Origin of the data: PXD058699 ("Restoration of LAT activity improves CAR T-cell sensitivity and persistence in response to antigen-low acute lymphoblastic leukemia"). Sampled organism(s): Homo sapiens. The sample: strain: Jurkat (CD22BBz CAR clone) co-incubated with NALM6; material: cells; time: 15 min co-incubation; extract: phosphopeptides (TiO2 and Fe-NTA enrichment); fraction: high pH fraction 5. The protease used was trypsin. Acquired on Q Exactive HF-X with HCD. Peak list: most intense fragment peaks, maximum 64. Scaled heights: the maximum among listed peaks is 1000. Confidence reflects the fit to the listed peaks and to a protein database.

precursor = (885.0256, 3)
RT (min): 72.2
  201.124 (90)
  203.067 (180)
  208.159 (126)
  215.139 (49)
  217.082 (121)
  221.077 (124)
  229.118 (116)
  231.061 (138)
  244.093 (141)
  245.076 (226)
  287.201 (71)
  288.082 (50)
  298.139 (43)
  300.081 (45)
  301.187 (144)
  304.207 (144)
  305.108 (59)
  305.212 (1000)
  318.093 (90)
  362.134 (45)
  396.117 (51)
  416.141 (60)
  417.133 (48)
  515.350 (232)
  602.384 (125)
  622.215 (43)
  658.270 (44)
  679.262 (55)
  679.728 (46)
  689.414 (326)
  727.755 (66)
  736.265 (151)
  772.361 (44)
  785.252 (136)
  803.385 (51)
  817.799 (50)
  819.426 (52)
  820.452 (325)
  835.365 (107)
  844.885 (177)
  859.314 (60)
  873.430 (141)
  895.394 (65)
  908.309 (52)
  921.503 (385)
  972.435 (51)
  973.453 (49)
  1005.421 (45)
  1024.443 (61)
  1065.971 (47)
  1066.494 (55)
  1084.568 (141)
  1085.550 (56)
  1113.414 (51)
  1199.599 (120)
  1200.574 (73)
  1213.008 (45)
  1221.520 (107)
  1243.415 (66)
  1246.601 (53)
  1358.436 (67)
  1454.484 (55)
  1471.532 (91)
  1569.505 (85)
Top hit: LDS(+79.97)SEMDHSENEDYTMSSPLPGK(+4.03)
Chance of being right: 0.70
Other possibilities: LDSSEMDHS(+79.97)ENEDYTMSSPLPGK(+4.03) (0.15); LDSS(+79.97)EMDHSENEDYTMSSPLPGK(+4.03) (0.10)
Protein match: Sister chromatid cohesion protein PDS5 homolog B (PDS5B, Q9NTI5)
Organism: Homo sapiens
Peak assignments under the best match: 201.124 [a2], 208.159 [y2], 217.082 [internal-SE], 229.118 [b2], 244.093 [internal-EN], 245.076 [internal-ED], 287.201 [y3-18], 298.139 [b3-98], 305.212 [y3], 396.117 [b3], 515.350 [y5], 602.384 [y6], 689.414 [y7], 736.265 [b13-98(2+)], 785.252 [b13(2+)], 817.799 [b14-98(2+)], 820.452 [y8], 908.309 [b15-18(2+)], 921.503 [y9], 1084.568 [y10], 1113.414 [b10-98], 1199.599 [y11], 1454.484 [b12], 1471.532 [b13-98], 1569.505 [b13]